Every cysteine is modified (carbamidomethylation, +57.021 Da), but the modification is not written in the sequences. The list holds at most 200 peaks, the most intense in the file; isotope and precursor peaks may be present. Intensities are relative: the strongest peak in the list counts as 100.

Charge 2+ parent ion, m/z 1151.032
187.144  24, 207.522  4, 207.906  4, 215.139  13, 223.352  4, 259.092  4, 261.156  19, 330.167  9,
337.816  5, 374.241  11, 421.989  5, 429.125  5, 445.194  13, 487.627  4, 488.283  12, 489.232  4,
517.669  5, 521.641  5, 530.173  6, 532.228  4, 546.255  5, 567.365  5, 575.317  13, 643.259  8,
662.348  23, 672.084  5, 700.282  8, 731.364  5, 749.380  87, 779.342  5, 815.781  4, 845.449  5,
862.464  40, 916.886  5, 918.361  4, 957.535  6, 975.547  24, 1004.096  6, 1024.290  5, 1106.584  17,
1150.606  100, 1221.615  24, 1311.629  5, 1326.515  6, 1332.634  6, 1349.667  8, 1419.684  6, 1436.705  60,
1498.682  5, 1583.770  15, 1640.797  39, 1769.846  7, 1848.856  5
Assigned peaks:
ion	m/z
y2	261.156
y3	374.241
y4	488.283
y5	575.317
y6	662.348
y7	749.380
y8	862.464
y9	975.547
y10	1106.584
y11	1221.615
y12	1349.667
y13	1436.705
y14	1583.770
y15	1640.797
y16	1769.846
b2	215.139
b3	330.167
b4	445.194
b5	532.228
b12	1326.515
y7-H2O	731.364
y9-H2O	957.535
y13-NH3	1419.684
b6-H2O	643.259
b7-H2O	700.282
a2	187.144
Candidate sequences:
  TLDDSEGFSQDMLISSSNLNK: 0.99
Mods: none
Chemical formula: C95H153N25O39S
Theoretical neutral mass: 2300.0478 Da
Matched intensity: 69%
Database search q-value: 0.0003
Protein: Protein SST2 (SST2, P11972)

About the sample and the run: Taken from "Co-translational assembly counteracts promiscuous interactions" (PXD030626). The sample analysed here came from Saccharomyces cerevisiae. Sample details: material: affinity pull-down eluate. Proteolysis was carried out with trypsin. The experiment used Orbitrap Fusion Lumos as its mass spectrometer. Multiply charged fragments may be listed at their singly charged m/z, since the data were charge-deconvoluted.